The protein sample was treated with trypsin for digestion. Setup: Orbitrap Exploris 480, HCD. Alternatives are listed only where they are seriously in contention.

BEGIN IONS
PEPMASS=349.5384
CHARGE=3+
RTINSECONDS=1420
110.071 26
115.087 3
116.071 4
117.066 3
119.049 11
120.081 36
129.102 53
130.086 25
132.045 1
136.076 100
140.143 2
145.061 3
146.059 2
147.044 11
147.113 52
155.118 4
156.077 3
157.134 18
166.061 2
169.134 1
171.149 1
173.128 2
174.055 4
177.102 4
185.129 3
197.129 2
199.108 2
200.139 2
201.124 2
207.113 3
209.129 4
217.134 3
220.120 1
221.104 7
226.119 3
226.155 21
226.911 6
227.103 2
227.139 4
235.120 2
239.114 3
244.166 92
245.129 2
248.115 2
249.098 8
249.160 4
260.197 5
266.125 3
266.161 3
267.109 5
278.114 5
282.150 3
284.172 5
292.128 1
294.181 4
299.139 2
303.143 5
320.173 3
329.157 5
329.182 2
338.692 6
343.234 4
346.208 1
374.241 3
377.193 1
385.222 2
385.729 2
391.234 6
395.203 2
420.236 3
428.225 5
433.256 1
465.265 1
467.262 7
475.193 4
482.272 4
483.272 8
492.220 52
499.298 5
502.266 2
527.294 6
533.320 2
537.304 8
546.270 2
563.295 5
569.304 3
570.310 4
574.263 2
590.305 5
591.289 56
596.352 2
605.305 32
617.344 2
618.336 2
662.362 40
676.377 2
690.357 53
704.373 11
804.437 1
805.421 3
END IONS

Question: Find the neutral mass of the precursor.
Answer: In daltons, 1045.593, from (m/z − 1.00728) × 3.

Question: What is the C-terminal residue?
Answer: Lysine, i.e. K.

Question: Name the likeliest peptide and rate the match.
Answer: LYRGDVVPK (0.99)

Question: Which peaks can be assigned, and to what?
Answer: immonium Y (136.076) | y2 (244.166) | y1-H2O (129.102) | y1 (147.113) | internal YRGD (492.220) | b5 (605.305) | y1-NH3 (130.086) | y2-H2O (226.155) | b6 (704.373) | y8++ (467.262) | internal RGDV (428.225) | internal RGD (329.157) | a2 (249.160) | y3 (343.234) | y2-NH3 (227.139) | b3++ (217.134) | a6 (676.377) | y7++ (385.729) | internal YRG (377.193) | b3 (433.256)

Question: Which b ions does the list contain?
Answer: b3, b5 and b6.